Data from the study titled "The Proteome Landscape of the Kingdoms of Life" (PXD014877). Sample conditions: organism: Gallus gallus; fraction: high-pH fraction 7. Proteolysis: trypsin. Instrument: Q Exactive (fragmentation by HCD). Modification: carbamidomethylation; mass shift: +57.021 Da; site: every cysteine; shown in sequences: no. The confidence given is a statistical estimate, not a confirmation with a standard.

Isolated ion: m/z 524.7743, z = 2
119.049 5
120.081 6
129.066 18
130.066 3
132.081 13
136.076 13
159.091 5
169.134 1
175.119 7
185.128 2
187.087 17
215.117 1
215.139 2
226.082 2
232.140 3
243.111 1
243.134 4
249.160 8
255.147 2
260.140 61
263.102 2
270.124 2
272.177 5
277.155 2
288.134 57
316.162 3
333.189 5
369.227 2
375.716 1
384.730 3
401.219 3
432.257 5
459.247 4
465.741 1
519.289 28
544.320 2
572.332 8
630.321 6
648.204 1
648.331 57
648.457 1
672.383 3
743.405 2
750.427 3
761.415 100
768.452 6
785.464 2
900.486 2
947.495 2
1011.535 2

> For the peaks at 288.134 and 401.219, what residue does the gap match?
Measured gap 113.085 versus residue mass 113.084: a match to leucine or isoleucine (L/I).

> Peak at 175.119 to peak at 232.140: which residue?
The spacing of 57.021 matches glycine (G), whose residue mass is 57.021.

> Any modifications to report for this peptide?
No, none to report.

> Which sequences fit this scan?
* TWIESVTGR: firm

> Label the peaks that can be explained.
175.119 = y1, 232.140 = y2, 333.189 = y3, 432.257 = y4, 519.289 = y5, 648.331 = y6, 761.415 = y7, 947.495 = y8, 288.134 = b2, 401.219 = b3, 215.117 = y2-NH3, 316.162 = y3-NH3, 630.321 = y6-H2O, 743.405 = y7-H2O, 465.741 = y8-NH3^2+, 270.124 = b2-H2O, 260.140 = a2, 215.139 = internal IE-CO, 243.134 = internal IE, 159.091 = immonium W
Likely co-fragmented peptide: FDLQQLQR, charge 2, m/z 524.28; its peaks: 263.102 = b2, 544.320 = y4, 672.383 = y5, 785.464 = y6, 900.486 = y7